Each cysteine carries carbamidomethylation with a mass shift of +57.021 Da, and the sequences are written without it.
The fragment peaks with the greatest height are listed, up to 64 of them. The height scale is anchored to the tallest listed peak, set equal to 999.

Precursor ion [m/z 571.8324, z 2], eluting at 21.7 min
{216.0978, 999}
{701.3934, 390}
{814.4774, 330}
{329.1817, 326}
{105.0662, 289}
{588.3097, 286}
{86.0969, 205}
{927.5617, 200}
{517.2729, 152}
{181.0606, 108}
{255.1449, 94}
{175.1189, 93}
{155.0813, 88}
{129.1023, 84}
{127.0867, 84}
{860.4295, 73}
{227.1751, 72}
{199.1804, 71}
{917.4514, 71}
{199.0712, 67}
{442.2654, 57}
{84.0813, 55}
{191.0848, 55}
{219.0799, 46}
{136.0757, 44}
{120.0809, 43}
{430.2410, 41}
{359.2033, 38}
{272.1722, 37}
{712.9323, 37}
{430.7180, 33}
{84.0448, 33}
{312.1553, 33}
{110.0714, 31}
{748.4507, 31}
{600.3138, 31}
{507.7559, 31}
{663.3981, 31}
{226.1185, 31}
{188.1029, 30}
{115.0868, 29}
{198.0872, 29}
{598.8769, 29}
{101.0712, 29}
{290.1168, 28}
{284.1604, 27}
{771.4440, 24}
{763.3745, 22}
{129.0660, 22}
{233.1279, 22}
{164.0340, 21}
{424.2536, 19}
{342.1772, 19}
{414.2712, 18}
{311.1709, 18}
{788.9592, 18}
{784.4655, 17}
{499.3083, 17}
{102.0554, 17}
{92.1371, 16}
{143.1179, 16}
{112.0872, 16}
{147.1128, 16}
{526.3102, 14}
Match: SQIILASASPR, confident
Mods: none; Elemental formula: C49H87N15O16; Matched intensity: 69%; Bond coverage: 9 of 10; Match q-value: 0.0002; Precursor neutral mass: 1141.650 Da; Residues whose order the peaks leave open: S1-Q2
Marked peaks:
{216.0978, 999} [b2]
{701.3934, 390} [y7]
{814.4774, 330} [y8]
{329.1817, 326} [b3]
{105.0662, 289} [?]
{588.3097, 286} [y6]
{86.0969, 205} [immonium L/I]
{927.5617, 200} [y9]
{517.2729, 152} [y5]
{181.0606, 108} [?]
{255.1449, 94} [y2-NH3]
{175.1189, 93} [y1]
{155.0813, 88} [?]
{129.1023, 84} [?]
{127.0867, 84} [?]
{860.4295, 73} [?]
{227.1751, 72} [internal II]
{199.1804, 71} [internal II-CO]
{917.4514, 71} [?]
{199.0712, 67} [b2-NH3]
{442.2654, 57} [b4]
{84.0813, 55} [?]
{191.0848, 55} [?]
{219.0799, 46} [?]
{136.0757, 44} [?]
{120.0809, 43} [?]
{430.2410, 41} [y4]
{359.2033, 38} [y3]
{272.1722, 37} [y2]
{712.9323, 37} [?]
{430.7180, 33} [?]
{84.0448, 33} [immonium Q-NH3]
{312.1553, 33} [b3-NH3]
{110.0714, 31} [?]
{748.4507, 31} [?]
{600.3138, 31} [?]
{507.7559, 31} [?]
{663.3981, 31} [?]
{226.1185, 31} [?]
{188.1029, 30} [a2]
{115.0868, 29} [?]
{198.0872, 29} [b2-H2O]
{598.8769, 29} [?]
{101.0712, 29} [immonium Q]
{290.1168, 28} [?]
{284.1604, 27} [?]
{771.4440, 24} [?]
{763.3745, 22} [?]
{129.0660, 22} [?]
{233.1279, 22} [?]
{164.0340, 21} [?]
{424.2536, 19} [b4-H2O]
{342.1772, 19} [y3-NH3]
{414.2712, 18} [a4]
{311.1709, 18} [b3-H2O]
{788.9592, 18} [?]
{784.4655, 17} [?]
{499.3083, 17} [?]
{102.0554, 17} [?]
{92.1371, 16} [?]
{143.1179, 16} [?]
{112.0872, 16} [immonium R-NH3]
{147.1128, 16} [?]
{526.3102, 14} [?]

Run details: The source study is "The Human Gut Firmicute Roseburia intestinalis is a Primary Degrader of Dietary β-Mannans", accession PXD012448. Organism of origin: Roseburia intestinalis L1-82. Sample conditions: strain: L1-82; genome: PRJNA30005; medium: YCFA with 0.5% acetylated galactoglucomannan; time: mid-exponential phase. The peptides come from proteins digested with trypsin. Which instrument and fragmentation? Q Exactive and HCD.